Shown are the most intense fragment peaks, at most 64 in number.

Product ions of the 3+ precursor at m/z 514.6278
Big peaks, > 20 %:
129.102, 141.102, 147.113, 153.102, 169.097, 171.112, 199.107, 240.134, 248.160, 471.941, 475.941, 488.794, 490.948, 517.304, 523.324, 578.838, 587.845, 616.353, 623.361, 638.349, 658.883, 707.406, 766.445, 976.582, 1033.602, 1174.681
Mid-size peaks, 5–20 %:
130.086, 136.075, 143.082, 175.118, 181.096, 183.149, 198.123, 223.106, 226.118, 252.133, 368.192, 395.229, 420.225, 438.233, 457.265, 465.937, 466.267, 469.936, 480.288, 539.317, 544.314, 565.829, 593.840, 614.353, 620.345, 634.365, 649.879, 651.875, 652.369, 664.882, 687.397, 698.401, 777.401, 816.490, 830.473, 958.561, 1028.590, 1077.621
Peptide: (+57.02)-APAAPTPLKDKFTK (confidence 65%)
Measured neutral mass: 1540.862 Da
Fragment ions: y1-H2O at 129.102, y1-NH3 at 130.086, y1 at 147.113, a2 at 198.123, b2 at 226.118, int(PAA) at 240.134, y2 at 248.160, b4 at 368.192, y3 at 395.229, int(PAAPT) at 438.233, y13^3 at 471.941, y8^2 at 488.794, y4 at 523.324, y9^2 at 539.317, y10-H2O^2 at 578.838, y10^2 at 587.845, y11-H2O^2 at 614.353, y5-H2O at 620.345, y11^2 at 623.361, y5 at 638.349, y12-H2O^2 at 649.879, int(PTPLKD) at 652.369, y12^2 at 658.883, y13-H2O^2 at 698.401, y13^2 at 707.406, y6 at 766.445, y8-H2O at 958.561, y8 at 976.582, y9 at 1077.621, y10 at 1174.681

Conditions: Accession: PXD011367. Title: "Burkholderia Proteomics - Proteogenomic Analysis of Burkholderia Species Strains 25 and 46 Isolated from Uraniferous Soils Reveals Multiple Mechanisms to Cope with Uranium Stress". Taxon: Burkholderia sp. H5.7(2011). Cell pellets lysed in SDS buffer with freeze-thaw and bead beating; SDS-PAGE lanes cut into four sections, in-gel trypsin digestion; nanoLC C18 60 min gradient, Q Exactive HF data-dependent MS/MS; three technical replicates. Sample conditions: strain: SRS-46; genome: SAMN08567954; material: cells; treatment: uranyl nitrate; dose: 1000 µM uranium; time: 1 day; medium: 4 M medium with 0.04% yeast extract. Enzyme: trypsin.